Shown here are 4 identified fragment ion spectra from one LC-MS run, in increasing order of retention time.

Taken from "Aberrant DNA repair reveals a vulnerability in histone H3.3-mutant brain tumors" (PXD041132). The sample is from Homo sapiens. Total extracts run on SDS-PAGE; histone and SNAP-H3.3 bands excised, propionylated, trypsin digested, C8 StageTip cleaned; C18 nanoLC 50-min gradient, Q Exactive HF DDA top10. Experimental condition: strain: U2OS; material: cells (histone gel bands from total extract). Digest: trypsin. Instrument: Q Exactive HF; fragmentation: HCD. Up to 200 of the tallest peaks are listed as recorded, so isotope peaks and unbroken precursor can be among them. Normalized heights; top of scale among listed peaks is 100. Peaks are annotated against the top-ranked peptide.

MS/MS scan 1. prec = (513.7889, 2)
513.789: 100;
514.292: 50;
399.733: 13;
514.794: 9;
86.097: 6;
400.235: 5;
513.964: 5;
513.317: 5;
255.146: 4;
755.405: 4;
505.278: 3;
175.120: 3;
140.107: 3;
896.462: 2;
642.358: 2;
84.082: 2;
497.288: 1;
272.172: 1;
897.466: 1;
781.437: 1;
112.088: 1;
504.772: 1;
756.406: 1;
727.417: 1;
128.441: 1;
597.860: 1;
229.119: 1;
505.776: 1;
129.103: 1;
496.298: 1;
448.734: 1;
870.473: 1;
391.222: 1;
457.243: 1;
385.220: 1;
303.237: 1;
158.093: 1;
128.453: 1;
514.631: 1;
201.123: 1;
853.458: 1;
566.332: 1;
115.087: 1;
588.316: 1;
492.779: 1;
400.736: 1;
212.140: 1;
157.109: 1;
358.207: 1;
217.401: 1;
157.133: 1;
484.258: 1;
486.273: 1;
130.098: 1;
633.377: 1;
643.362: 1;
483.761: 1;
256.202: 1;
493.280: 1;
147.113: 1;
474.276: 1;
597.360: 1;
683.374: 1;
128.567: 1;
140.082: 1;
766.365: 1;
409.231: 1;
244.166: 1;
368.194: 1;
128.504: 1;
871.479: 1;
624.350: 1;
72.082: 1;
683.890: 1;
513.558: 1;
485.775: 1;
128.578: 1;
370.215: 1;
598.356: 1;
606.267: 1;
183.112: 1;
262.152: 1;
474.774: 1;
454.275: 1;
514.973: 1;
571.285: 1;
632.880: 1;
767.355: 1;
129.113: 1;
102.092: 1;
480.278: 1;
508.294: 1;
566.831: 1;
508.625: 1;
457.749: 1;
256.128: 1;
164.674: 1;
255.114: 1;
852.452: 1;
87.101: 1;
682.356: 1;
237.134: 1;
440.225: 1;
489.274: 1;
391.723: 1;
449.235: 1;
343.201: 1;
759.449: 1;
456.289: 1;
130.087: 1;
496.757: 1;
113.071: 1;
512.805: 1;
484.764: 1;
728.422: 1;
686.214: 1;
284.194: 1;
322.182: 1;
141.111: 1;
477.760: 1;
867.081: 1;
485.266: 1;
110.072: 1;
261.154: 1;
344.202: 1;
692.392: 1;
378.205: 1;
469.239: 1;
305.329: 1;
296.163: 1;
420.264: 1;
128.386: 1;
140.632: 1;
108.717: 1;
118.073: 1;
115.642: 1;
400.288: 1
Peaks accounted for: 175.120 is y1 | 272.172 is y2 | 456.289 is y3 | 642.358 is y5 | 399.733 is y6 2+ | 457.243 is y7 2+ | 229.119 is b2 | 385.220 is b3 | 571.285 is b5 | 755.405 is b6 | 378.205 is b6 2+ | 852.452 is b7 | 157.109 is y1-H2O | 158.093 is y1-NH3 | 255.146 is y2-NH3 | 624.350 is y5-H2O | 781.437 is y6-NH3 | 391.222 is y6-NH3 2+ | 896.462 is y7-NH3 | 448.734 is y7-NH3 2+ | 368.194 is b3-NH3 | 201.123 is a2 | 505.278 is p-NH3 2+ | 513.789 is p 2+ | 86.097 is imm(L/I) | 112.088 is imm(R-NH3) | 129.113 is imm(R) | 87.101 is imm(L/I) 13C | 391.723 is y6-NH3 2+ 13C | 400.235 is y6 2+ 13C | 400.736 is y6 2+ 13C2 | 449.235 is y7-NH3 2+ 13C | 457.749 is y7 2+ 13C | 505.776 is p-NH3 2+ 13C | 514.292 is p 2+ 13C | 514.794 is p 2+ 13C2 | 643.362 is y5 13C | 756.406 is b6 13C | 897.466 is y7-NH3 13C
Assignment: IDREGK(prop)PR
Match probability: 0.90

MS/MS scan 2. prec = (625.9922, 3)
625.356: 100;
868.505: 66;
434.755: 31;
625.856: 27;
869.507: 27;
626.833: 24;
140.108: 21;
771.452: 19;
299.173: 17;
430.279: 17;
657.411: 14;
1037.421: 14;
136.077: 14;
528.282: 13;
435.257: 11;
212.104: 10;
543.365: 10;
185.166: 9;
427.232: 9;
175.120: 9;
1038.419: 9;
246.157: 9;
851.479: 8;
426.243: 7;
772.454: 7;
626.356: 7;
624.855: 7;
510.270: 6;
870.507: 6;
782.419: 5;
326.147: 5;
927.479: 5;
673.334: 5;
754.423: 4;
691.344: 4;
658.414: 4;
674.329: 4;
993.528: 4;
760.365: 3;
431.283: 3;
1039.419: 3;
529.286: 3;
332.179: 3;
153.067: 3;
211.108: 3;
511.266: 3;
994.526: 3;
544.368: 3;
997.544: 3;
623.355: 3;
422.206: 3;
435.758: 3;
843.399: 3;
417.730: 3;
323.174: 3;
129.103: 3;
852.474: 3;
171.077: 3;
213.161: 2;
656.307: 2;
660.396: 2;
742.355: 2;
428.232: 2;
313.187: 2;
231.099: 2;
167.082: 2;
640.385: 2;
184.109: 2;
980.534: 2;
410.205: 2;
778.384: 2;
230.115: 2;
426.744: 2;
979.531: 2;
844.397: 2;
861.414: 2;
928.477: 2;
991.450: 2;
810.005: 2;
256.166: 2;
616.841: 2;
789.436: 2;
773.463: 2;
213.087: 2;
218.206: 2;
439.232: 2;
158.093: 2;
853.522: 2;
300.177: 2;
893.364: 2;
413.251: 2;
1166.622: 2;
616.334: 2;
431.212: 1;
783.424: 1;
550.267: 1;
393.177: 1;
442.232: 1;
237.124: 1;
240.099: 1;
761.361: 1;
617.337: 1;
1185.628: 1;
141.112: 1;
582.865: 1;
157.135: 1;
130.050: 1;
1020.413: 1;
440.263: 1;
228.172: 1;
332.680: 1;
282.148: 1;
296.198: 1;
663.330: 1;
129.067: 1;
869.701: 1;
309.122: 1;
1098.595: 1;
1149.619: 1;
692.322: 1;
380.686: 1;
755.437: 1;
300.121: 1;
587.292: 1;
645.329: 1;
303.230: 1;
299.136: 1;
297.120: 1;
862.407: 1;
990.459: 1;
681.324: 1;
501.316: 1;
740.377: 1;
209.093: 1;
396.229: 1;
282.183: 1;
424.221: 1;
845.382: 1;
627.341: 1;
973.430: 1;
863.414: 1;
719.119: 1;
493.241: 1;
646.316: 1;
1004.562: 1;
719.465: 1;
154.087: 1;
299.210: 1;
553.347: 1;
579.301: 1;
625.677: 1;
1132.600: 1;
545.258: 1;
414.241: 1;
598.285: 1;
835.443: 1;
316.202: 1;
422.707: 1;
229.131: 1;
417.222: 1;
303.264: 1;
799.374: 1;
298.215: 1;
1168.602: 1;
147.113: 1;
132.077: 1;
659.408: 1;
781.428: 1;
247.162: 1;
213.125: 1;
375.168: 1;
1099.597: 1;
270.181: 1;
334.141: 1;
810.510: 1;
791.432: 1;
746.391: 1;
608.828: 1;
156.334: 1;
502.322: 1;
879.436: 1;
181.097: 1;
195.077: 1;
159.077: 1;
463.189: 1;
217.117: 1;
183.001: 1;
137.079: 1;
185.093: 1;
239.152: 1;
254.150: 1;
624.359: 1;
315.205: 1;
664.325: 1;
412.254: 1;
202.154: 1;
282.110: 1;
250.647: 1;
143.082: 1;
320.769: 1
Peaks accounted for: 175.120 is y1 | 246.157 is y2 | 430.279 is y3 | 543.365 is y4 | 657.411 is y5 | 771.452 is y6 | 868.505 is y7 | 434.755 is y7 2+ | 997.544 is y8 | 1098.595 is y9 | 1185.628 is y10 | 299.173 is b2 | 427.232 is b3 | 528.282 is b4 | 691.344 is b5 | 778.384 is b6 | 158.093 is y1-NH3 | 229.131 is y2-NH3 | 413.251 is y3-NH3 | 640.385 is y5-NH3 | 754.423 is y6-NH3 | 851.479 is y7-NH3 | 426.243 is y7-NH3 2+ | 979.531 is y8-H2O | 1168.602 is y10-NH3 | 282.148 is b2-NH3 | 410.205 is b3-NH3 | 510.270 is b4-H2O | 673.334 is b5-H2O | 760.365 is b6-H2O | 380.686 is b6-H2O 2+ | 861.414 is b7-H2O | 431.212 is b7-H2O 2+ | 990.459 is b8-H2O | 991.450 is b8-NH3 | 184.109 is internal PN-CO | 212.104 is internal PN | 213.087 is internal TE-H2O | 228.172 is internal K(prop)A-CO | 230.115 is internal QT | 231.099 is internal TE | 256.166 is internal K(prop)A | 298.215 is internal LK(prop) | 313.187 is internal K(prop)Q | 326.147 is internal PNN | 375.168 is internal QTY-H2O | 393.177 is internal QTY | 439.232 is internal PNNL | 623.355 is internal PNNLK(prop) | 136.077 is imm(Y) | 137.079 is imm(Y) 13C | 247.162 is y2 13C | 300.177 is b2 13C | 426.744 is y7-NH3 2+ 13C | 428.232 is b3 13C | 431.283 is y3 13C | 435.257 is y7 2+ 13C | 435.758 is y7 2+ 13C2 | 529.286 is b4 13C | 544.368 is y4 13C | 624.359 is internal PNNLK(prop) 13C | 658.414 is y5 13C | 772.454 is y6 13C | 773.463 is y6 13C2 | 852.474 is y7-NH3 13C | 869.507 is y7 13C | 870.507 is y7 13C2 | 980.534 is y8-H2O 13C | 1099.597 is y9 13C
Assignment: NK(prop)QTYSTEPNNLK(prop)AR
Match probability: 0.85

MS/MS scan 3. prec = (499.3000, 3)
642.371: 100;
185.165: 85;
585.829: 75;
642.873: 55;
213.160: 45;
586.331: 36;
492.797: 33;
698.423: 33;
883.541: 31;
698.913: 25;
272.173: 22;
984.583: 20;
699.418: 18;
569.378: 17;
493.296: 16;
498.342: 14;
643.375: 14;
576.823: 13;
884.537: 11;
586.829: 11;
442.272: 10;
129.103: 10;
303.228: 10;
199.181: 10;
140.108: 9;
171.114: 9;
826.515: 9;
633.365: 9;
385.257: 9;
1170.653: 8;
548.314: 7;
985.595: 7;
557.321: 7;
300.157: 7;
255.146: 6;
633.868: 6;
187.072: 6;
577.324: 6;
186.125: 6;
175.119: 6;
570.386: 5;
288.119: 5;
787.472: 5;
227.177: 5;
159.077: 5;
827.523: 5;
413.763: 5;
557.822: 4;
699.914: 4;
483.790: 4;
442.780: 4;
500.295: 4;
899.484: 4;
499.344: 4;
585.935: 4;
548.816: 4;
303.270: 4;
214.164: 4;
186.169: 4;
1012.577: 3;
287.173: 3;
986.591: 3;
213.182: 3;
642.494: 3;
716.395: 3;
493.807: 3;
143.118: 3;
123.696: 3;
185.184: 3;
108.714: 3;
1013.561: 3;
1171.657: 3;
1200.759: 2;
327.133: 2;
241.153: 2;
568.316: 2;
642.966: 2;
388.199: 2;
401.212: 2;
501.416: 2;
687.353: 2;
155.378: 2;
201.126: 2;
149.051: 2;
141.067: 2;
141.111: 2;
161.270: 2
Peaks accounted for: 175.119 is y1 | 272.173 is y2 | 385.257 is y3 | 569.378 is y4 | 698.423 is y5 | 826.515 is y6 | 413.763 is y6 2+ | 883.541 is y7 | 442.272 is y7 2+ | 984.583 is y8 | 492.797 is y8 2+ | 557.321 is y9 2+ | 1170.653 is y10 | 585.829 is y10 2+ | 642.371 is y11 2+ | 698.913 is y12 2+ | 213.160 is b2 | 255.146 is y2-NH3 | 483.790 is y8-H2O 2+ | 548.314 is y9-H2O 2+ | 576.823 is y10-H2O 2+ | 633.365 is y11-H2O 2+ | 185.165 is a2 | 141.067 is internal TG-H2O | 143.118 is internal LG-CO | 159.077 is internal TG | 171.114 is internal LG | 186.125 is internal GK | 187.072 is internal GE | 199.181 is internal LL-CO | 227.177 is internal LL | 287.173 is internal TGK | 288.119 is internal GET | 300.157 is internal LGE | 186.169 is a2 13C | 214.164 is b2 13C | 493.296 is y8 2+ 13C | 548.816 is y9-H2O 2+ 13C | 557.822 is y9 2+ 13C | 570.386 is y4 13C | 577.324 is y10-H2O 2+ 13C | 586.331 is y10 2+ 13C | 586.829 is y10 2+ 13C2 | 633.868 is y11-H2O 2+ 13C | 642.873 is y11 2+ 13C | 643.375 is y11 2+ 13C2 | 699.418 is y12 2+ 13C | 699.914 is y12 2+ 13C2 | 827.523 is y6 13C | 884.537 is y7 13C | 985.595 is y8 13C | 986.591 is y8 13C2 | 1171.657 is y10 13C
Assignment: VLLGETGKEK(prop)LPR
Match probability: 0.90

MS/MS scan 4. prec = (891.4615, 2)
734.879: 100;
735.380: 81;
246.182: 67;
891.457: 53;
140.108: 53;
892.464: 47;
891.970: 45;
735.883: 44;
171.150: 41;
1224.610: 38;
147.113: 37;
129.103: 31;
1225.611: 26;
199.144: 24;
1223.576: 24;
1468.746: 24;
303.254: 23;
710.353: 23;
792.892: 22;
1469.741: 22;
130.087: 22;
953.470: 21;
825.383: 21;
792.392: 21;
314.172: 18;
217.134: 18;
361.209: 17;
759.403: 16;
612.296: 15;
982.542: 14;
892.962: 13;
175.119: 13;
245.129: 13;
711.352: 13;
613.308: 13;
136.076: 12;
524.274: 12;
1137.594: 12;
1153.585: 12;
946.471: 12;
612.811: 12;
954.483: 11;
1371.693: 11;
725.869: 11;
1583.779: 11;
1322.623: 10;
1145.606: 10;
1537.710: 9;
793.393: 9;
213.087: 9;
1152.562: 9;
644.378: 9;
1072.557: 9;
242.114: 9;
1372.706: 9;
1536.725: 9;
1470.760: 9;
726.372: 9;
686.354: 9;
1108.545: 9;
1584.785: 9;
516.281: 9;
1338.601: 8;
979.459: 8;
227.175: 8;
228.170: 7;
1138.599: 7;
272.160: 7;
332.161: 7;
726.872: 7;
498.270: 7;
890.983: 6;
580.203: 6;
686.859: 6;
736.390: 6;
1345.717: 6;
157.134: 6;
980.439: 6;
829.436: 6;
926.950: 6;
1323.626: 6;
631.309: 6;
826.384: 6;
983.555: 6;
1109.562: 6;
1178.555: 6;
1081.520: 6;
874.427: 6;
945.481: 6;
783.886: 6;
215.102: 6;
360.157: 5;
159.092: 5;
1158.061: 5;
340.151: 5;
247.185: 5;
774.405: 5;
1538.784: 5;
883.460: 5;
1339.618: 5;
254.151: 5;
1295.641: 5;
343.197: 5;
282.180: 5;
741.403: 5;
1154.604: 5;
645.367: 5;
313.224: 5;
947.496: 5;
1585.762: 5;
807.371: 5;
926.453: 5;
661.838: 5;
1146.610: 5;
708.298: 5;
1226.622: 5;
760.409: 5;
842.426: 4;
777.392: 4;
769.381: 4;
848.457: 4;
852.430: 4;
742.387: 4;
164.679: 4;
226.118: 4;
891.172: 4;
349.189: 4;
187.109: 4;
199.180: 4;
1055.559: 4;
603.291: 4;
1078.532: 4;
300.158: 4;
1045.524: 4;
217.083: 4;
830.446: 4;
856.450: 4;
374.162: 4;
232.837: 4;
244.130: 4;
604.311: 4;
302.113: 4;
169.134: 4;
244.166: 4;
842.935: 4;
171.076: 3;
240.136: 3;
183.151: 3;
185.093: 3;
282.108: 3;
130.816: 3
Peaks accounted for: 147.113 is y1 | 246.182 is y2 | 361.209 is y3 | 524.274 is y4 | 710.353 is y5 | 825.383 is y6 | 953.470 is y7 | 1137.594 is y8 | 1224.610 is y9 | 612.811 is y9 2+ | 1371.693 is y10 | 686.354 is y10 2+ | 1468.746 is y11 | 734.879 is y11 2+ | 1583.779 is y12 | 792.392 is y12 2+ | 199.144 is b2 | 314.172 is b3 | 829.436 is b7 | 1072.557 is b9 | 1536.725 is b12 | 129.103 is y1-H2O | 130.087 is y1-NH3 | 228.170 is y2-H2O | 343.197 is y3-H2O | 807.371 is y6-H2O | 604.311 is y9-NH3 2+ | 725.869 is y11-H2O 2+ | 783.886 is y12-NH3 2+ | 1055.559 is b9-NH3 | 171.150 is a2 | 891.457 is p 2+ | 185.093 is internal DP-CO | 187.109 is internal VD-CO | 213.087 is internal DP | 215.102 is internal VD | 217.134 is internal PF-CO | 244.130 is internal KD | 244.166 is internal SK(prop)-CO | 245.129 is internal PF | 254.151 is internal SK(prop)-H2O | 272.160 is internal SK(prop) | 302.113 is internal DW | 313.224 is internal K(prop)K | 332.161 is internal PFS | 360.157 is internal DPF | 516.281 is internal PFSK(prop) | 580.203 is internal DWYD | 644.378 is internal PFSK(prop)K | 759.403 is internal PFSK(prop)KD | 136.076 is imm(Y) | 159.092 is imm(W) | 247.185 is y2 13C | 613.308 is y9 2+ 13C | 686.859 is y10 2+ 13C | 711.352 is y5 13C | 726.372 is y11-H2O 2+ 13C | 726.872 is y11-H2O 2+ 13C2 | 735.380 is y11 2+ 13C | 735.883 is y11 2+ 13C2 | 736.390 is y11 2+ 13C3 | 760.409 is internal PFSK(prop)KD 13C | 792.892 is y12 2+ 13C | 793.393 is y12 2+ 13C2 | 826.384 is y6 13C | 830.446 is b7 13C | 1138.599 is y8 13C | 1225.611 is y9 13C | 1226.622 is y9 13C2 | 1372.706 is y10 13C | 1469.741 is y11 13C | 1584.785 is y12 13C
Assignment: VVDPFSK(prop)KDWYDVK
Match probability: 0.90